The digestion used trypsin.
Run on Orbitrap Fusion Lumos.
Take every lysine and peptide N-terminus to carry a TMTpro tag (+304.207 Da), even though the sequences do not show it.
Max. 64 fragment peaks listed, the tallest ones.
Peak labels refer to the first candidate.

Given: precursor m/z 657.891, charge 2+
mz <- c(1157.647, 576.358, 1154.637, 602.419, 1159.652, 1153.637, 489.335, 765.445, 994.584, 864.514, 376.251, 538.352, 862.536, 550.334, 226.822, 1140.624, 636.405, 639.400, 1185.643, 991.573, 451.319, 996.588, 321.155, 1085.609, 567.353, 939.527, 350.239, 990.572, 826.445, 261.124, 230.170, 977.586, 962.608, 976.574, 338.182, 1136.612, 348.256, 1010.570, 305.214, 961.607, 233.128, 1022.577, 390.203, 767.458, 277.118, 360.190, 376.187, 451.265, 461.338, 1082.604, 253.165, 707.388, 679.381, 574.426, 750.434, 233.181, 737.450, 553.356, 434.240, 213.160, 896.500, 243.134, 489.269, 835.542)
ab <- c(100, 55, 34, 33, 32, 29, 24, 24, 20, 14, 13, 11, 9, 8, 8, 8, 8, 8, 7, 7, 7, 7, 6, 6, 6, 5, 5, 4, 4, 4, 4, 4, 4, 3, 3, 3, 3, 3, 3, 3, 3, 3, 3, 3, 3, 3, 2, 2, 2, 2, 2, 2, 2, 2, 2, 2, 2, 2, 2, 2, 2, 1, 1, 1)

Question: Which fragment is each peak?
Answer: 338.182 = y2; 451.265 = y3; 550.334 = y4; 679.381 = y5; 826.445 = y6; 939.527 = y7; 376.251 = b1; 489.335 = b2; 636.405 = b3; 765.445 = b4; 864.514 = b5; 567.353 = b7^2; 321.155 = y2-NH3; 434.240 = y3-NH3; 348.256 = a1; 461.338 = a2; 737.450 = a4; 376.187 = internal-FEV; 390.203 = internal-IFE; 489.269 = internal-IFEV; 305.214 = cleaved tag

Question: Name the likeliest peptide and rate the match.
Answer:
* AIFEVIRY - confident
Probable second peptide in the scan: ALIPYVIEQTSK (3+), giving 451.319 = y1; 538.352 = y2; 602.419 = b3; 639.400 = y3; 767.458 = y4; 862.536 = b5; 896.500 = y5; 961.607 = b6